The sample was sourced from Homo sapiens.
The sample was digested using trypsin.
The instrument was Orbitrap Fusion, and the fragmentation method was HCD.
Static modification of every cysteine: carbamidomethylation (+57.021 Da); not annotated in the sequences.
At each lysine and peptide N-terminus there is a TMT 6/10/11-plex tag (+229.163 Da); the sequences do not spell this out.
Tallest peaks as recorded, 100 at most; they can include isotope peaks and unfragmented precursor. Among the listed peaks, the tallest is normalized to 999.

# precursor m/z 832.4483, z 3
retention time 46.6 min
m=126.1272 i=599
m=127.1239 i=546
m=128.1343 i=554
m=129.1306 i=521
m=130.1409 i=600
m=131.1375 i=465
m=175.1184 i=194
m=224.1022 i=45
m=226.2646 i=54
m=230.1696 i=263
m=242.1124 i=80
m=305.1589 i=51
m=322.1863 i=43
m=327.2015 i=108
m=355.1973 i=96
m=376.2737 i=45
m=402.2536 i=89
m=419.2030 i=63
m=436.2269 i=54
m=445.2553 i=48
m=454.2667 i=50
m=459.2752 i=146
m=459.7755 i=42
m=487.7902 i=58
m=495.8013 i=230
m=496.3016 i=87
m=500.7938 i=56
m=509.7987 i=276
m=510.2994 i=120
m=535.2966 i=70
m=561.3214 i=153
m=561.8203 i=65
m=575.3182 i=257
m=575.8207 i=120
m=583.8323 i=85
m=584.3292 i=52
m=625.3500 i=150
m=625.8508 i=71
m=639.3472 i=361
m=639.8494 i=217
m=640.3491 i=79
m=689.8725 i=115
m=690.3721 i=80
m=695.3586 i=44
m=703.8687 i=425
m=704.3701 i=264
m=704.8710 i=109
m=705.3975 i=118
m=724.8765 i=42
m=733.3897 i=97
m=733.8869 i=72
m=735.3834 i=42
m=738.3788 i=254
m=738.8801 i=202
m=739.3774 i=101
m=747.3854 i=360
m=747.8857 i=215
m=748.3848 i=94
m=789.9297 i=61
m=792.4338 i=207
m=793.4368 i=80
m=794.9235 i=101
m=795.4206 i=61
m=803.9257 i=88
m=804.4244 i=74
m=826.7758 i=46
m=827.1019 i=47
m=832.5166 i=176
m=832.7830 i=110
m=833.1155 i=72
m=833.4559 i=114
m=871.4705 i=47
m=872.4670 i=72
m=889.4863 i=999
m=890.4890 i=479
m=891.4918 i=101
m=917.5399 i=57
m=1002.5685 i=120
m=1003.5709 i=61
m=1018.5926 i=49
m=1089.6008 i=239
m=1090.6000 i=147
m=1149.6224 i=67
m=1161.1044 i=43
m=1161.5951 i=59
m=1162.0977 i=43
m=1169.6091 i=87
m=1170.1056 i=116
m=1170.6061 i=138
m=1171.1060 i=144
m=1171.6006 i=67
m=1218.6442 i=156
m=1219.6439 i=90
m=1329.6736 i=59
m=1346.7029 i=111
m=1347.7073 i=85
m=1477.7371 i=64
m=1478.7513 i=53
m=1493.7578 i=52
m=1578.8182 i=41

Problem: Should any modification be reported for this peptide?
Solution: Modifications to report: none.

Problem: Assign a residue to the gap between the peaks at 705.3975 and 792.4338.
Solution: A gap of 87.0363 fits serine (S), residue mass 87.0320.

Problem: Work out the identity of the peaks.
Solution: 126.1272 is tag reporter, 127.1239 is tag reporter, 128.1343 is tag reporter, 129.1306 is tag reporter, 130.1409 is tag reporter, 131.1375 is tag reporter, 175.1184 is y1, 224.1022 is int PSG-H2O, 230.1696 is tag ion, 242.1124 is int PSG, 305.1589 is y2-NH3, 322.1863 is y2, 327.2015 is int IVN, 355.1973 is int LPSG, 402.2536 is b3²⁺, 419.2030 is y3-NH3, 436.2269 is y3, 454.2667 is int PSGIV, 459.2752 is b4²⁺, 459.7755 is b4²⁺ isotope, 500.7938 is b5-H2O²⁺, 509.7987 is b5²⁺, 510.2994 is b5²⁺ isotope, 535.2966 is y4, 575.3182 is b6²⁺, 575.8207 is b6²⁺ isotope, 639.3472 is b7²⁺, 639.8494 is b7²⁺ isotope, 640.3491 is b7²⁺ 2nd isotope, 695.3586 is b8-NH3²⁺, 703.8687 is b8²⁺, 704.3701 is b8²⁺ isotope, 704.8710 is b8²⁺ 2nd isotope, 705.3975 is y6, 738.3788 is b9-H2O²⁺, 738.8801 is b9-H2O²⁺ isotope, 739.3774 is b9-H2O²⁺ 2nd isotope, 747.3854 is b9²⁺, 747.8857 is b9²⁺ isotope, 748.3848 is b9²⁺ 2nd isotope, 792.4338 is y7, 793.4368 is y7 isotope, 794.9235 is b10-H2O²⁺, 795.4206 is b10-H2O²⁺ isotope, 803.9257 is b10²⁺, 804.4244 is b10²⁺ isotope, 826.7758 is precursor-NH3³⁺, 871.4705 is y8-H2O, 872.4670 is y8-NH3, 889.4863 is y8, 890.4890 is y8 isotope, 891.4918 is y8 2nd isotope, 917.5399 is b4, 1002.5685 is y9, 1003.5709 is y9 isotope, 1018.5926 is b5, 1089.6008 is y10, 1090.6000 is y10 isotope, 1149.6224 is b6, 1161.1044 is b17²⁺, 1218.6442 is y11, 1219.6439 is y11 isotope, 1329.6736 is y12-NH3, 1346.7029 is y12, 1347.7073 is y12 isotope, 1477.7371 is y13, 1478.7513 is y13 isotope, 1493.7578 is b9

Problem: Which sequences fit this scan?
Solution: SKENTMQESLPSGIVNFR (99%)

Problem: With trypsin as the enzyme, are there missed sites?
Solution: The peptide has 1, after K2.